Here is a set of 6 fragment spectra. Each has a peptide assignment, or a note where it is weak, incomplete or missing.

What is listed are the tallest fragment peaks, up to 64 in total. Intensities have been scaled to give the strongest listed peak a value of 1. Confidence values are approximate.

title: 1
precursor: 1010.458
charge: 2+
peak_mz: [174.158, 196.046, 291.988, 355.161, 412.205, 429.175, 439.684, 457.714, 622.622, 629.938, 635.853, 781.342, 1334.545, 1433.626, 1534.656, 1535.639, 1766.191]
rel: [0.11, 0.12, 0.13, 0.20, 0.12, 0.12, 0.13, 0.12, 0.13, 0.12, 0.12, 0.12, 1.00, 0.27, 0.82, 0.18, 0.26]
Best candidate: SN[Deamidated]GLLTVNDNNDEEEVTR
Confidence: 0.60
Precursor neutral mass: 2018.901 Da
Peak annotations: y11 (1334.545), y13 (1534.656), y12 (1433.626), b4-18 (355.161)

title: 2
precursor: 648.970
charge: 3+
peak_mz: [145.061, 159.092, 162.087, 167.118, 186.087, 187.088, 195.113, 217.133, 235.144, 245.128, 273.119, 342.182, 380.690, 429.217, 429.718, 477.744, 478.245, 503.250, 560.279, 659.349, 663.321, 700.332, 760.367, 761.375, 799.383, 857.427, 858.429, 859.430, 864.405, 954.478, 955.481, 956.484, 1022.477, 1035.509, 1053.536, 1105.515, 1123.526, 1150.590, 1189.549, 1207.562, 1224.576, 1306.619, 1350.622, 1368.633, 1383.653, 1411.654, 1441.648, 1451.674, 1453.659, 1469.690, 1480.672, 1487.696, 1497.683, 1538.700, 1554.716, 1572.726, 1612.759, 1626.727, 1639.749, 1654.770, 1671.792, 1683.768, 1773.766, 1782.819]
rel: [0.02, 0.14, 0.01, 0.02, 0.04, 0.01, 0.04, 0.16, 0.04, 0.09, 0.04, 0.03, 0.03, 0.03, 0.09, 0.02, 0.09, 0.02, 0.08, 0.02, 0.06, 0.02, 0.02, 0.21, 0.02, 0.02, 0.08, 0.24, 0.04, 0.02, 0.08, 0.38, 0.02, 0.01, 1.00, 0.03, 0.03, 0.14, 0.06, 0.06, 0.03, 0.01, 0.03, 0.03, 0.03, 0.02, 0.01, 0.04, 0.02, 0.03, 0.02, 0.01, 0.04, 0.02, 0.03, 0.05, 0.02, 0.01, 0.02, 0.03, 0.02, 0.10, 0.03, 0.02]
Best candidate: unassigned
Precursor neutral mass: 1943.888 Da

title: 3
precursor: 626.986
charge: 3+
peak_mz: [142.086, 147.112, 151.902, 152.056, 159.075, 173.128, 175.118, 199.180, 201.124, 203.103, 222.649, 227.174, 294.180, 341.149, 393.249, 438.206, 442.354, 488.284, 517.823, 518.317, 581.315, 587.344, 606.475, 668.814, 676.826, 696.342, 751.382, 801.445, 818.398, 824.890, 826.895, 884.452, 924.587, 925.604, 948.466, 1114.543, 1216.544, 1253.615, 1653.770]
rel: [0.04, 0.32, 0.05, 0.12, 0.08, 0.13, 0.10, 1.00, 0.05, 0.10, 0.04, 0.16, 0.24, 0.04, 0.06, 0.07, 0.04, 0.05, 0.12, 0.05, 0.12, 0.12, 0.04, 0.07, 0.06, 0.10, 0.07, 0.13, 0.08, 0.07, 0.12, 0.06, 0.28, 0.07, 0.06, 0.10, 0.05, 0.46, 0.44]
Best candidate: IIGSGVHTSTVMN[Deamidated]GMVFK
Confidence: 0.90
Calculated mass: 1877.9379 Da | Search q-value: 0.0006 | Precursor neutral mass: 1877.936 Da
Peak annotations: a2 (199.180), y1 (147.112), y2 (294.180), b2 (227.174), int(TV-28) (173.128), y16^2+ (826.895), y5 (581.315), y10 (1114.543), y6 (696.342), y12^2+ (676.826), y3 (393.249), int(TV) (201.124)

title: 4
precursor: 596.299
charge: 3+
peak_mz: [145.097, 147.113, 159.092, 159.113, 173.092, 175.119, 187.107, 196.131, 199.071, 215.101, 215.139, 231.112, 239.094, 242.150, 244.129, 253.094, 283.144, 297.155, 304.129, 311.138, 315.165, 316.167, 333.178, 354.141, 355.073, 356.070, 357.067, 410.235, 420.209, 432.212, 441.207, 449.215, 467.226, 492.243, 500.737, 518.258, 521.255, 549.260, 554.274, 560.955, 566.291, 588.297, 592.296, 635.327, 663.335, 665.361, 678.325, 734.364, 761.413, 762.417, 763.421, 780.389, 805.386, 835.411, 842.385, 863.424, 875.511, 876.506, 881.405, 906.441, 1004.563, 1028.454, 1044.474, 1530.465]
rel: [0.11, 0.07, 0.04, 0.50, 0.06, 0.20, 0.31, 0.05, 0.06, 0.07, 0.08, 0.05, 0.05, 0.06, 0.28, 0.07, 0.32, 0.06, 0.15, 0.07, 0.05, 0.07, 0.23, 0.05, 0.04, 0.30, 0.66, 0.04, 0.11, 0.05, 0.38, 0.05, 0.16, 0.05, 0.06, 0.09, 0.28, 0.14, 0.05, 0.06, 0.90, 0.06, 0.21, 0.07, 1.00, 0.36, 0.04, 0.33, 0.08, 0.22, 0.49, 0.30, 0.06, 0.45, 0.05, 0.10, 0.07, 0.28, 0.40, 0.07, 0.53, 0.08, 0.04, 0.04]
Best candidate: HDTLVVDTATAAATSGEK
Confidence: 0.99
Calculated mass: 1785.8745 Da | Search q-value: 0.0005 | Precursor neutral mass: 1785.875 Da
Peak annotations: y7 (663.335), b5 (566.291), y9 (835.411), b6 (665.361), y8 (734.364), int(VD-28) (187.107), b7 (780.389), int(ATA) (244.129), y5 (521.255), y3 (333.178), y6 (592.296), b4 (467.226), y4 (420.209), int(TA-28) (145.097), b8-18 (863.424), b10-18^2+ (518.258), int(TL) (215.139), int(VD) (215.101), y1 (147.113), b2 (253.094), y10 (906.441), int(TA) (173.092), b8-18^2+ (432.212), y3-18 (315.165), b4-18 (449.215), b3 (354.141)

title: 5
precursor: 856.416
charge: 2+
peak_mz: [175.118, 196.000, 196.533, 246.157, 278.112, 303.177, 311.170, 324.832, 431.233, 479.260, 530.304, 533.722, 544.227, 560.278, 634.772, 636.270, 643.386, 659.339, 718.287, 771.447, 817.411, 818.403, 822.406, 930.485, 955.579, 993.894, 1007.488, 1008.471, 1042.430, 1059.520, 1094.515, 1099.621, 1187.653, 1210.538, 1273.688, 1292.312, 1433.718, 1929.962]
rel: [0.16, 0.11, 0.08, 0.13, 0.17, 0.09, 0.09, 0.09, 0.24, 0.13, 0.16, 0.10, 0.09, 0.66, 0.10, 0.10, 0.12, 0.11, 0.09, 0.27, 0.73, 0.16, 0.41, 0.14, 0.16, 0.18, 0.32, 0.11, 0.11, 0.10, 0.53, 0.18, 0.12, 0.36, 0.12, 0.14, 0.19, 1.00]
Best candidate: YNC[Carbamidomethyl]SSGSAIQLVQQR with an M+1 precursor
Confidence: 0.99
Calculated mass: 1709.8155 Da | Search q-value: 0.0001 | Precursor neutral mass: 1710.817 Da (M+1 peak)
Peak annotations: y6 (771.447), y3 (431.233), y13 (1433.718), y10 (1099.621), b2 (278.112), y8 (955.579), y1 (175.118), y4 (530.304), y12 (1273.688), y5 (643.386), y2 (303.177)

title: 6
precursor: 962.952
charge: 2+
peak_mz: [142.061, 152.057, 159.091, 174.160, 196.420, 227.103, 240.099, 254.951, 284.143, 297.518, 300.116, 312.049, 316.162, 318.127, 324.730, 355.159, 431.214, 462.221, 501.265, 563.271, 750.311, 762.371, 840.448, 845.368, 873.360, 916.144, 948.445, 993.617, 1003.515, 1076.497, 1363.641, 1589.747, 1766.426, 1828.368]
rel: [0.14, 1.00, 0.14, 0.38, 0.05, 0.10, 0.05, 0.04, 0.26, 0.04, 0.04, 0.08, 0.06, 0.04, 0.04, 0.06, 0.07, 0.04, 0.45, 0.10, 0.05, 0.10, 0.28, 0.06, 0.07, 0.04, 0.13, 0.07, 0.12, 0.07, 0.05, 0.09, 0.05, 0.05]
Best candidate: TSFPESSWYPELPEQK
Confidence: 0.90
Calculated mass: 1923.8891 Da | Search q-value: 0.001 | Precursor neutral mass: 1923.889 Da
Peak annotations: y4 (501.265), y7 (840.448), imm(W) (159.091), y8 (1003.515), y13 (1589.747), int(PEQ) (355.159), y11 (1363.641), int(PESSWY) (750.311)

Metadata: Material from Caenorhabditis elegans was analysed. Proteolytic enzyme: trypsin. Spectra were acquired on Q Exactive. Processing: isotope clusters collapsed and converted to charge 1; other peaks left as measured.